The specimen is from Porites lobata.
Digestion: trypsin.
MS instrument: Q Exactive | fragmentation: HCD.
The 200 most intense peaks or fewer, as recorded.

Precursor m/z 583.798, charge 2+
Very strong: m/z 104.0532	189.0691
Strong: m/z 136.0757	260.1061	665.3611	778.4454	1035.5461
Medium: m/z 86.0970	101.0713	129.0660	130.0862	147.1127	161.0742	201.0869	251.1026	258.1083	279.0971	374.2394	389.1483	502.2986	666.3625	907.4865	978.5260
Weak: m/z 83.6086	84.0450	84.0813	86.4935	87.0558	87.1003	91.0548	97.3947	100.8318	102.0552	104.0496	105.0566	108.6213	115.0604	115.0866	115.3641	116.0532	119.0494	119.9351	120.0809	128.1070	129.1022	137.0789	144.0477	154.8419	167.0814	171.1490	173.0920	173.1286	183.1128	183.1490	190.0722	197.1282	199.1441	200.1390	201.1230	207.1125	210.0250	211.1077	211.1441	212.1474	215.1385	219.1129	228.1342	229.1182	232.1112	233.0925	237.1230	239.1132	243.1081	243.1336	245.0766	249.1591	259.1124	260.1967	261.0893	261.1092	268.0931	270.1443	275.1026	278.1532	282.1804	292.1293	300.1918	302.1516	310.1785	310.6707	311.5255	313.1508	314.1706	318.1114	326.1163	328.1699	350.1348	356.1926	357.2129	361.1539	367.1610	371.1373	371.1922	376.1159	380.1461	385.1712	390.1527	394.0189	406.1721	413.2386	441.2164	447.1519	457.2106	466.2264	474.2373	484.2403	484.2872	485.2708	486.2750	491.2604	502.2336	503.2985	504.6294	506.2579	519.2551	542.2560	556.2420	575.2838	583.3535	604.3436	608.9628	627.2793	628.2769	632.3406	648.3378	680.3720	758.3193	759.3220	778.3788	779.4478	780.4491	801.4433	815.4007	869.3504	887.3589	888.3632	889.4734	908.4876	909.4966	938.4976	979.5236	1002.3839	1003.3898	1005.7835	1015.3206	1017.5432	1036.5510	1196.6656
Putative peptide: MGAEIYQNLK
Confidence in the match: 99%
Alternatives: none close
PTMs: none; Molecular formula: C51H83N13O16S; Monoisotopic mass: 1165.5801 Da; Share of listed intensity explained: 77%; Bonds covered: 9 of 9; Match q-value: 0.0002; Order not fixed by the main ion series: none
Identified fragments: y1 147.1127; y2 260.1967; y3 374.2394; y4 502.2986; y5 665.3611; y6 778.4454; y7 907.4865; y8 978.5260; y9 1035.5461; b2 189.0691; b3 260.1061; b4 389.1483; b5 502.2336; y1-18 129.1022; y1-17 130.0862; y3-17 357.2129; y4-18 484.2872; y4-17 485.2708; y5-17 648.3378; y7-18 889.4734; y9-18 1017.5432; b4-18 371.1373; a2 161.0742; a3 232.1112; a4 361.1539; a5 474.2373; prec-17^2 575.2838; int. GA 129.0660; int. AE-28 173.0920; int. NL-28 200.1390; int. AE 201.0869; int. EI-28 215.1385; int. NL 228.1342; int. QN 243.1081; int. EI 243.1336; int. GAE 258.1083; int. YQ 292.1293; int. AEI 314.1706; int. QNL 356.1926; int. GAEI 371.1922; int. YQN 406.1721; int. IYQN 519.2551; imm. E-18 84.0450; imm. K-17 84.0813; imm. L/I 86.0970; imm. N 87.0558; imm. Q 101.0713; imm. E 102.0552; imm. M 104.0532; imm. Y 136.0757; imm. L/I M+1 87.1003; imm. M M+1 105.0566; imm. Y M+1 137.0789; b2 M+1 190.0722; int. GAE M+1 259.1124; b3 M+1 261.1092; b4 M+1 390.1527; y4-17 M+1 486.2750; y4 M+1 503.2985; y5 M+1 666.3625; y6 M+1 779.4478; y6 M+2 780.4491; y7 M+1 908.4876; y7 M+2 909.4966; y8 M+1 979.5236; y9 M+1 1036.5510